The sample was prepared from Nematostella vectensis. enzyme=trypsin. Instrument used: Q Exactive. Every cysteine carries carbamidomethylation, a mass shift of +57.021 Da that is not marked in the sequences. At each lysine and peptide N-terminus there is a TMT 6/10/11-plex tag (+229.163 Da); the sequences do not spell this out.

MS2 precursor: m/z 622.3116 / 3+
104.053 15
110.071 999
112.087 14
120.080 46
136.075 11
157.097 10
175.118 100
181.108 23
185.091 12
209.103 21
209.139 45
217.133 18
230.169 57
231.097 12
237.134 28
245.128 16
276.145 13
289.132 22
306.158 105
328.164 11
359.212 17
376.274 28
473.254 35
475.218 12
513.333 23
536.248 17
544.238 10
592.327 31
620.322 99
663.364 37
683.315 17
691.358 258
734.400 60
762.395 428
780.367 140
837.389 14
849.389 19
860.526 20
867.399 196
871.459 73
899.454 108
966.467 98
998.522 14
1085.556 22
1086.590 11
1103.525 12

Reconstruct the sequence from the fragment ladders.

The precursor ion at m/z 622.3116 carries charge 3+, so its neutral mass is 1863.913 Da.

The y ladder begins at 19.018 (water plus a proton) and is read from the C-terminus:
y1 175.118: +156.100 = R
y2 306.158: +131.040 = M
y4 536.248: +230.090 = possibly E + T, or M + V (order not shown)
y5 683.315: +147.067 = F
y6 780.367: +97.052 = P
y7 867.399: +87.032 = S
y8 966.467: +99.068 = V
y9 1103.525: +137.058 = H
Last y -> MH+ (whole peptide): 761.40 = a gap, not read here

In the b series, reading runs from the N-terminus and begins at a proton (1.007):
b1 359.212: +358.205 = E with the terminal +229.16
b? 473.254: +114.042 = possibly N, or G + G
b? 620.322: +147.068 = F
b? 691.358: +71.036 = A
b? 762.395: +71.037 = A
b? 899.454: +137.059 = H
b? 998.522: +99.068 = V
b? 1085.556: +87.034 = S

These steps get as far as E{114.042}FAAHVSPF{230.090}MR, leaving the gaps open.

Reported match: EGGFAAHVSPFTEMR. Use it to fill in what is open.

114.042 Da is GG, whose residues add up to 114.043.
230.090 Da is TE, whose residues add up to 230.090.
Calculated mass 1863.914 Da; observed 1863.913 Da.

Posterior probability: 99%
Annotated peaks: {"y1": 175.118, "y2": 306.158, "y4": 536.248, "y5": 683.315, "y6": 780.367, "y7": 867.399, "y8": 966.467, "y9": 1103.525, "b1": 359.212, "b3": 473.254, "b4": 620.322, "b5": 691.358, "b6": 762.395, "b7": 899.454, "b8": 998.522, "b9": 1085.556, "y2-NH3": 289.132, "y7-H2O": 849.389, "a4": 592.327, "a5": 663.364, "a6": 734.400, "a7": 871.459, "int SP-CO": 157.097, "int AH-CO": 181.108, "int SP": 185.091, "int AH": 209.103, "int HV-CO": 209.139, "int PF-CO": 217.133, "int TE": 231.097, "int HV": 237.134, "int PF": 245.128, "int PFTE": 475.218, "M immonium": 104.053, "H immonium": 110.071, "R-NH3 immonium": 112.087, "F immonium": 120.080, "whole tag": 230.169}